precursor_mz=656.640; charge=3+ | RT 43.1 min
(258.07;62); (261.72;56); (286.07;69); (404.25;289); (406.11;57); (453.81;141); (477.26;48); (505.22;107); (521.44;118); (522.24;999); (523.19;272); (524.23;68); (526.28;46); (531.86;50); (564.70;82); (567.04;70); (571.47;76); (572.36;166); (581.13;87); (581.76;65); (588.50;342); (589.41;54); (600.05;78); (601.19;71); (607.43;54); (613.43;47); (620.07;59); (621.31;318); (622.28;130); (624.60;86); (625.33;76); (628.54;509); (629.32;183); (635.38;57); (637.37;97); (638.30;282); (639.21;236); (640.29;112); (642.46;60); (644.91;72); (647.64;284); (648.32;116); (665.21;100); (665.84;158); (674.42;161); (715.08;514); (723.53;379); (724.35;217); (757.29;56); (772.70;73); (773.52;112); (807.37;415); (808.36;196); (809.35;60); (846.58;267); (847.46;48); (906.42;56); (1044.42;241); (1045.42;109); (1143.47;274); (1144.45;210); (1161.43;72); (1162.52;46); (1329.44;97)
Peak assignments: 522.24 y4, 261.72 y4^2, 621.31 y5, 807.37 y6, 404.25 y6^2, 906.42 y7, 453.81 y7^2, 665.84 y11^2, 723.53 y12^2, 846.58 y14^2, 564.70 y14^3, 638.30 b5, 531.86 b9^2, 1161.43 b10, 581.13 b10^2, 674.42 b11^2, 406.11 b3-18, 1044.42 b9-18, 1143.47 b10-18, 572.36 b10-18^2, 505.22 b4-18 or y4-17, 622.28 y5 isotope, 808.36 y6 isotope, 1045.42 b9-18 isotope, 1144.45 b10-18 isotope, 1162.52 b10 isotope
Leading candidate: EFFVDEHSAVWVPMM(ox)K - 50%; else EFFVDEHSAVWVPM(ox)MK - 50%
Same sequence; the site is what is uncertain.

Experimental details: Sample conditions: run type: standard; material: synthetic tryptic peptide pool. Run on Orbitrap Fusion ETD, fragmented with CID. Fragment tolerance: 0.5 m/z. Source: synthetic peptides.